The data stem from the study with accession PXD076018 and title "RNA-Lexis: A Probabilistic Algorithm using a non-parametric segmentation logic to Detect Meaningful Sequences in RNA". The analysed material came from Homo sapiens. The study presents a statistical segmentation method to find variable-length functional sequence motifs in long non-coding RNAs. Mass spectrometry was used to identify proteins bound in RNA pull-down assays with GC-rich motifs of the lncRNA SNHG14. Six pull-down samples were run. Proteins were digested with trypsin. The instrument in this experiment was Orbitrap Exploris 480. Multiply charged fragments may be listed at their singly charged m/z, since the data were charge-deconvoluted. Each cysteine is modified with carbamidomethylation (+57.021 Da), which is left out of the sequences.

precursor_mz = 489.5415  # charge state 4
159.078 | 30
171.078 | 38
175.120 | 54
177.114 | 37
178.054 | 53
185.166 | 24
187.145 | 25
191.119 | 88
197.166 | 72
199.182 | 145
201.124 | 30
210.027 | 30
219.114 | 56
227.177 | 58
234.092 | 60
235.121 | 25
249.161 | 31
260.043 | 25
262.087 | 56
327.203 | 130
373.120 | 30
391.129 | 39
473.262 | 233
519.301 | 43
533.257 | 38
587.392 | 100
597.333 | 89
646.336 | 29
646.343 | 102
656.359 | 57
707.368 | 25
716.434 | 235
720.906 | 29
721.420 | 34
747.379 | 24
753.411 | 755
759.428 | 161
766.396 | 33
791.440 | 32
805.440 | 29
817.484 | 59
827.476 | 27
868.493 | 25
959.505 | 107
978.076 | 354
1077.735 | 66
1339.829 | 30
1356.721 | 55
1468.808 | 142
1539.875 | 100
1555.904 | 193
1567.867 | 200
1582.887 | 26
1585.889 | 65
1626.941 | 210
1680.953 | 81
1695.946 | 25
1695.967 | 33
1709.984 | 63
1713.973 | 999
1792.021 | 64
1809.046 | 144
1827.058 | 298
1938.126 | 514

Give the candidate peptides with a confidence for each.
KISASEFDRPLRPIVVK [secure, 98%]

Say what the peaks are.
[(519.301, "y13+++"), (978.076, "p++"), (1077.735, "y9"), (1339.829, "y11"), (1555.904, "y13"), (1626.941, "y14"), (1695.967, "y15-H2O"), (1709.984, "b15"), (1713.973, "y15"), (1792.021, "b16-NH3"), (1809.046, "b16"), (1827.058, "y16")]

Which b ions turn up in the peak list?
b15 and b16.